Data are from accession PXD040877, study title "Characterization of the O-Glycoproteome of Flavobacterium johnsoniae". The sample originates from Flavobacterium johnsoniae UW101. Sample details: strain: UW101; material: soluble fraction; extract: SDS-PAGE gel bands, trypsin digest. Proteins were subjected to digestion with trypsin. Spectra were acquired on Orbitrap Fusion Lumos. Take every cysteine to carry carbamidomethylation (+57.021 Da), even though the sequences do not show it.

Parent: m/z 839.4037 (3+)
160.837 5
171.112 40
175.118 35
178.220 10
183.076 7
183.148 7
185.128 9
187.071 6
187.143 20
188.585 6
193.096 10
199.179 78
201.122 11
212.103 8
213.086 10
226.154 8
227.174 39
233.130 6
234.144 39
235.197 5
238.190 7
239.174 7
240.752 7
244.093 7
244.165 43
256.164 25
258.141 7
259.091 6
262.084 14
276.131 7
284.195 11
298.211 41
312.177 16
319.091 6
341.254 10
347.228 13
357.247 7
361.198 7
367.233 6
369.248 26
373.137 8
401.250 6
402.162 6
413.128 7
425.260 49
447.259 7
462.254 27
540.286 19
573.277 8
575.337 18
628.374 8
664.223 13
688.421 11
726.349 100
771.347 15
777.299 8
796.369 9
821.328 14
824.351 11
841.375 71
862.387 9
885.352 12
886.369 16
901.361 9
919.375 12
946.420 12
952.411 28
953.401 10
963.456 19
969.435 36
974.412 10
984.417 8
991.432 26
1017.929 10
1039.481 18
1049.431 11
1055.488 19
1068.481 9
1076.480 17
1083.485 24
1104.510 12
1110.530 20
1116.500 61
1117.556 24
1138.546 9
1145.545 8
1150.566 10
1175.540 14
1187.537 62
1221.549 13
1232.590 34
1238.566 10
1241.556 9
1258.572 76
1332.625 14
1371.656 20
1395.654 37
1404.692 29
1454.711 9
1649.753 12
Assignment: IIAALSGEENM(+15.99)IAAFQN(+0.98)GEDIHR
Confidence: 99%
Formula: C107H170N30O38S
Monoisotopic mass: 2515.2013 Da
Mass error: -4.8 ppm
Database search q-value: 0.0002
Taxon: Flavobacterium johnsoniae
Measured neutral mass: 2515.189 Da
Order not shown by the fragments: L5-M11, G18-E19
Ions assigned: {"y1": 175.118, "y2": 312.177, "y3": 425.260, "y4": 540.286, "y6": 726.349, "y7": 841.375, "y8": 969.435, "y9": 1116.500, "y10": 1187.537, "y11": 1258.572, "y12": 1371.656, "b2": 227.174, "b3": 298.211, "b4": 369.248, "b11": 1145.545, "y7-NH3": 824.351, "y8-NH3": 952.411, "y11-NH3": 1241.556, "a2": 199.179, "a4": 341.254, "a11": 1117.556, "int IA": 185.128, "int GE": 187.071, "int LS": 201.122, "int EN": 244.093, "int IAA": 256.164, "int EE": 259.091, "int NM(+15.99)": 262.084, "int FQ": 276.131}